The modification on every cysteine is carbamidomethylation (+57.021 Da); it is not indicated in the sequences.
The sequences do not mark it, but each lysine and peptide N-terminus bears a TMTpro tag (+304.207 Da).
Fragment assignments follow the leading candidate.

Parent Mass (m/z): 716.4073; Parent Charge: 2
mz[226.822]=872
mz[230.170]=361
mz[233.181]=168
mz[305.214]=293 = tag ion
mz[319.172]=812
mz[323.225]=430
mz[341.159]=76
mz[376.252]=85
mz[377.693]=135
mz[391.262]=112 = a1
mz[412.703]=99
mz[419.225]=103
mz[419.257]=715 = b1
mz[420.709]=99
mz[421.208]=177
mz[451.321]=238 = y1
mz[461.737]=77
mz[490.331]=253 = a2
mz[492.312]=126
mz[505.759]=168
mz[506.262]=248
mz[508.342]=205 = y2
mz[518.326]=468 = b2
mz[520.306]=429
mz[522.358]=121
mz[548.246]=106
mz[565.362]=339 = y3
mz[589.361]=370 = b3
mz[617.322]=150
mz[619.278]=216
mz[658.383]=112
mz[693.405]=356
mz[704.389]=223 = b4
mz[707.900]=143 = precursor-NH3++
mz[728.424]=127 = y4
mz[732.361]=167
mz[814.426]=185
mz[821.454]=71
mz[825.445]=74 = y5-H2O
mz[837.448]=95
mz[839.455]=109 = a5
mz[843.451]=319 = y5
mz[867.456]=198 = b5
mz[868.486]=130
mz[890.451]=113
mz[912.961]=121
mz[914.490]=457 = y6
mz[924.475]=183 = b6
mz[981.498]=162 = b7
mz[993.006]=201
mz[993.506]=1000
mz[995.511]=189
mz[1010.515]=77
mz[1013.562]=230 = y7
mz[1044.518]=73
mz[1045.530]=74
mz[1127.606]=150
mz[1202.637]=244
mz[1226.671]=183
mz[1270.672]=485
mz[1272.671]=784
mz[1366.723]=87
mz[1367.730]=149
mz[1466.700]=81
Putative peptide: NVAS[Formyl]YGGK
ID confidence: high, 90%
Formula: C51[13C]14H104N12[15N]4O19
Error: -1.0 ppm
Matched intensity: 34%
Cleavages seen: 7 of 7
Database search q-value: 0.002
Taxon: Bdellovibrio bacteriovorus
Neutral mass: 1430.800 Da

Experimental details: The peptides result from digestion with trypsin. The experiment used Orbitrap Fusion Lumos as its mass spectrometer.